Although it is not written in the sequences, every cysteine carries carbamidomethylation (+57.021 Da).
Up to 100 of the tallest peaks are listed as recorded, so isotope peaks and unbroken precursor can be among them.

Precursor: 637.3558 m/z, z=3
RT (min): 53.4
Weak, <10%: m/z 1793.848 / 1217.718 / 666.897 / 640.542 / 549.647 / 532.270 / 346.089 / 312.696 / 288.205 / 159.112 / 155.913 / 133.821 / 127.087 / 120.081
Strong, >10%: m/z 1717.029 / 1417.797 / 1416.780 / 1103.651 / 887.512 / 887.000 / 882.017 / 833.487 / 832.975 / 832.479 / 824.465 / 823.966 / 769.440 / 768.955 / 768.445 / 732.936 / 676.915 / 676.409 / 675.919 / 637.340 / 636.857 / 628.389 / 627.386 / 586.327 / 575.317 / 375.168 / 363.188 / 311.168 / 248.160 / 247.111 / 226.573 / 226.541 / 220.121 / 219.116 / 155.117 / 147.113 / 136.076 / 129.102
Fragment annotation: 219.116 [a2] | 248.160 [y2] | 832.975 [y16^2 isotope] | 129.102 [y1-18] | 832.479 [y16^2] | 675.919 [y13^2] | 627.386 [y12^2] | 147.113 [y1] | 768.445 [y15^2] | 823.966 [y16-17^2] | 247.111 [b2] | 824.465 [y16-17^2 isotope] | 1416.780 [b14-18] | 375.168 [b3] | 882.017 [y17^2] | 363.188 [y3] | 732.936 [y14^2] | 220.121 [a2 isotope] | 666.897 [y13-18^2] | 532.270 [b10-17^2]
Best match: M[+15.9949]VQANPGIRPVAIALDTK (confidence 0.99)
Formula: C83H144N24O25S; Calculated mass: 1909.0455 Da; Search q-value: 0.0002; Protein: Pyruvate kinase (FOMPIDRAFT_87594, S8EID1); Location: 94-111; Neutral mass: 1909.046 Da

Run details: Taxon: Fomitopsis pinicola. The digesting enzyme was trypsin. Acquisition was done on Orbitrap Exploris 480.